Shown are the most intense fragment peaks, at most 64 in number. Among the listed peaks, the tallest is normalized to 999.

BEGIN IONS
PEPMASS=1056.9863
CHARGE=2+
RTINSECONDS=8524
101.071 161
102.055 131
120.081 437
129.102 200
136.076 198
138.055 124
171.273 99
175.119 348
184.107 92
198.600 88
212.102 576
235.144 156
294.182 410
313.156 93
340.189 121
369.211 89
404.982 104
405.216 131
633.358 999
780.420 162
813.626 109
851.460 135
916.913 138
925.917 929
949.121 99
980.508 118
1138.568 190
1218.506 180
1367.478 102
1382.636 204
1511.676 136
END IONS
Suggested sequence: VYPNGAEDESAEAFPLEFK (prob. 0.90)
Modifications: none | Monoisotopic mass: 2111.9688 Da | Mass error: -5.1 ppm | Matched intensity: 74% | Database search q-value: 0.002 | From protein: Pro-opiomelanocortin (POMC, P01189) | Location: 159-177 | Observed mass: 2111.958 Da | Order not shown by the fragments: V1-Y2, P3-A6, D8-E9, S10-A11, P15-E17, F18-K19
Peak annotations: Imm-E = 102.055 | Imm-F = 120.081 | y1-H2O = 129.102 | Imm-Y = 136.076 | int. PN-CO = 184.107 | int. PN = 212.102 | a2 = 235.144 | y2 = 294.182 | y5 = 633.358 | y6 = 780.420 | y7 = 851.460 | y17-H2O 2+ = 916.913 | y17 2+ = 925.917 | y8 = 980.508 | y10 = 1138.568 | y12 = 1382.636 | y13 = 1511.676

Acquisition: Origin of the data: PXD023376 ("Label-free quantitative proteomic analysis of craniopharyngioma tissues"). Sample organism: Homo sapiens. Conditions of this sample: material: tumor tissue; clinical group: adamantinomatous craniopharyngioma. Proteins were digested with trypsin. Recorded with HCD fragmentation (instrument: Q Exactive Plus).